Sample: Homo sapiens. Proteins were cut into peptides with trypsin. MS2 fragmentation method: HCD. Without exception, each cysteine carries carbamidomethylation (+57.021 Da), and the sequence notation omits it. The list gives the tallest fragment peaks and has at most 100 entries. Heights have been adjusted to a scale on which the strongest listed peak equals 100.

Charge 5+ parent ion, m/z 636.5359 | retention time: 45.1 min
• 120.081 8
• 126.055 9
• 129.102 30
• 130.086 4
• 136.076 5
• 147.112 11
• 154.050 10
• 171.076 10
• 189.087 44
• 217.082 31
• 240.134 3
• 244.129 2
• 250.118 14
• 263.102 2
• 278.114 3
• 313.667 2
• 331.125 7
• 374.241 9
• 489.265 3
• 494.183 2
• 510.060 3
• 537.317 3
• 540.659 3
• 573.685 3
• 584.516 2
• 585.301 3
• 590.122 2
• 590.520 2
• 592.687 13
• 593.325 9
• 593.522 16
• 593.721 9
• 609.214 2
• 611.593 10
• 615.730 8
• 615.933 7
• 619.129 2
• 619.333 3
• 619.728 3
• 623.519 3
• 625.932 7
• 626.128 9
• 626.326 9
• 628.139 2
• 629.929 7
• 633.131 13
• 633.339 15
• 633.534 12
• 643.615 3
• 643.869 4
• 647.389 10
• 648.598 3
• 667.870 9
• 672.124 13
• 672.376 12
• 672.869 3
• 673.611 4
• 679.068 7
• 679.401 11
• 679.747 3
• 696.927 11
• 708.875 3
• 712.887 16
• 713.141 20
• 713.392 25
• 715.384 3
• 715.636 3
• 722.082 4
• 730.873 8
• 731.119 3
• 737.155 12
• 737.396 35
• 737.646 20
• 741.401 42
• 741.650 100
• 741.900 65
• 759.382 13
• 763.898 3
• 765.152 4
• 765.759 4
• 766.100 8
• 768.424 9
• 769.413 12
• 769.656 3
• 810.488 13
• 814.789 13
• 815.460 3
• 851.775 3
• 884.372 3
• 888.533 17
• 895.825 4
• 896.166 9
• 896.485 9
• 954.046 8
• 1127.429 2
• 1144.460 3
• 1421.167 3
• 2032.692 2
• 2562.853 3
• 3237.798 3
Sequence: SENYDKFMEKMGVNIVKRKLAAHDNLK
Estimated probability: 0.99
Mods: none
Elemental formula: C139H228N40O41S2
Mass error: +0.1 ppm
Protein's organism: Homo sapiens
Observed mass: 3177.643 Da
Residues whose order the peaks leave open: N14-I15, K17-A22, N25-L26
Assignments: y_1 = 147.11, y_3 = 374.24, y_4 = 489.27, y_5 = 626.33, y_5++ = 313.67, y_11++ = 647.39, y_12++ = 696.93, y_14++ = 810.49, y_14+++ = 540.66, y_15+++ = 573.69, y_16++ = 888.53, y_16+++ = 592.69, y_17++ = 954.05, y_18+++ = 679.07, y_19+++ = 722.08, y_20+++ = 765.76, y_21+++ = 814.79, y_23+++ = 895.83, y_26^5 = 619.13, b_2 = 217.08, b_3 = 331.13, b_4 = 494.18, b_5 = 609.21, b_7 = 884.37, b_9 = 1144.46, b_22+++ = 851.78, y_1-H2O = 129.10, y_1-NH3 = 130.09, b_9-NH3 = 1127.43, a_2 = 189.09, parent-NH3^5 = 633.13, imm(F) = 120.08, imm(Y) = 136.08, y_26^5 13C = 619.33, y_18+++ 13C = 679.40, y_20+++ 13C = 766.10, y_23+++ 13C = 896.17